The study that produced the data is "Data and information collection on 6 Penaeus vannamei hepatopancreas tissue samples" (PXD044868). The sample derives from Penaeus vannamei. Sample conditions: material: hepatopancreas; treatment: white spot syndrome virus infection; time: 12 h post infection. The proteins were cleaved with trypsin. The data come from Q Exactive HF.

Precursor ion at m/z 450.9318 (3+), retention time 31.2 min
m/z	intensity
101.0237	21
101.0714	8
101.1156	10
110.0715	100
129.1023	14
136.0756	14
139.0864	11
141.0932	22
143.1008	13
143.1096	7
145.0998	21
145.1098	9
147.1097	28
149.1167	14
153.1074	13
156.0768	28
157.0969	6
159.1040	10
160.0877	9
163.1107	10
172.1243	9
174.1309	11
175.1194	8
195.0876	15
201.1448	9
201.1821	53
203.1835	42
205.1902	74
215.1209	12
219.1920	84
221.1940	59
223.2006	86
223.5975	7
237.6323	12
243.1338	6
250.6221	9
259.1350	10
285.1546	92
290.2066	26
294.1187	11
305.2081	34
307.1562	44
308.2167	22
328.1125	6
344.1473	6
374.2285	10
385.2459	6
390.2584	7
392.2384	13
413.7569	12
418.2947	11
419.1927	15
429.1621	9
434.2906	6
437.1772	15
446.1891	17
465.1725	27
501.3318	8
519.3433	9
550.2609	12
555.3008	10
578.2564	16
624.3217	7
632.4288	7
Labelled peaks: 156.0768 -> y1, 418.2947 -> b1, 519.3433 -> b2, 632.4288 -> b3, 385.2459 -> b4++, 413.7569 -> b5++, 501.3318 -> b2-H2O, 101.0714 -> immonium Q, 110.0715 -> immonium H
Top candidate: [iTRAQ8plex]-LTLHGLQQH (0.45)
Precursor neutral mass: 1349.774 Da